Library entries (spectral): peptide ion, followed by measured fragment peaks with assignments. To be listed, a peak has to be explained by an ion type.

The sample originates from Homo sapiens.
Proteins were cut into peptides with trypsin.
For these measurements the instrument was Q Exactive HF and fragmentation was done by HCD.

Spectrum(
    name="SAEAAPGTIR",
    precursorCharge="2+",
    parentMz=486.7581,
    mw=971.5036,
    peak_list=[(131.080, 0.25, "a2"), (159.075, 0.22, "b2"), (173.090, 0.03, "internal AE-CO"), (175.118, 0.05, "y1"), (183.075, 0.02, "internal AE-H2O"), (201.085, 0.09, "internal AE"), (226.117, 0.01, "internal APG"), (254.110, 0.02, "internal AEA-H2O"), (256.127, 0.02, "internal PGT"), (260.123, 0.02, "a3"), (263.160, 0.01, "y5-H2O^2+"), (270.108, 0.03, "b3-H2O"), (272.124, 0.05, "internal AEA"), (272.165, 0.23, "y5^2+"), (288.118, 0.18, "b3"), (288.199, 0.01, "y2"), (307.684, 0.04, "y6^2+"), (331.160, 0.02, "a4"), (341.144, 0.05, "b4-H2O"), (359.155, 0.10, "b4"), (402.197, 0.02, "a5"), (412.180, 0.06, "b5-H2O"), (430.191, 0.04, "b5"), (446.270, 0.06, "y4"), (526.295, 0.04, "y5-NH3"), (543.323, 1.00, "y5"), (596.346, 0.01, "y6-H2O"), (614.360, 0.28, "y6"), (685.397, 0.47, "y7"), (796.429, 0.05, "y8-H2O"), (814.439, 0.30, "y8")]
)
Estimated confidence: 0.99

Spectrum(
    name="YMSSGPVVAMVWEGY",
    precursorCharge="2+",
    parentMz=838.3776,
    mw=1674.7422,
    peak_list=[(136.076, 0.58, "imm. Y"), (159.092, 1.00, "imm. W"), (182.081, 0.82, "y1"), (239.103, 0.47, "y2"), (254.150, 0.13, "internal GPV"), (267.116, 0.31, "a2"), (295.111, 0.14, "b2"), (296.198, 0.10, "internal PVV"), (302.153, 0.24, "internal VAM"), (341.183, 0.09, "internal SGPV"), (350.136, 0.24, "y3-H2O"), (353.218, 0.05, "internal GPVV"), (367.233, 0.08, "internal PVVA"), (368.147, 0.10, "y3"), (373.150, 0.17, "internal WEG"), (382.144, 0.06, "b3"), (415.198, 0.18, "internal VWE"), (417.195, 0.10, "internal MVW"), (488.232, 0.19, "internal AMVW"), (498.275, 0.06, "internal PVVAM"), (536.216, 0.08, "y4-H2O"), (546.241, 0.08, "internal MVWE"), (554.226, 0.27, "y4"), (597.342, 0.05, "internal PVVAMV"), (694.326, 0.10, "a7"), (704.310, 0.05, "b7-H2O"), (722.318, 0.16, "b7"), (803.378, 0.11, "b8-H2O"), (821.393, 0.20, "b8"), (874.412, 0.11, "b9-H2O"), (892.422, 0.30, "b9"), (1005.459, 0.08, "b10-H2O"), (1023.472, 0.23, "b10"), (1104.528, 0.07, "b11-H2O"), (1122.539, 0.21, "b11")]
)
Estimated confidence: 0.99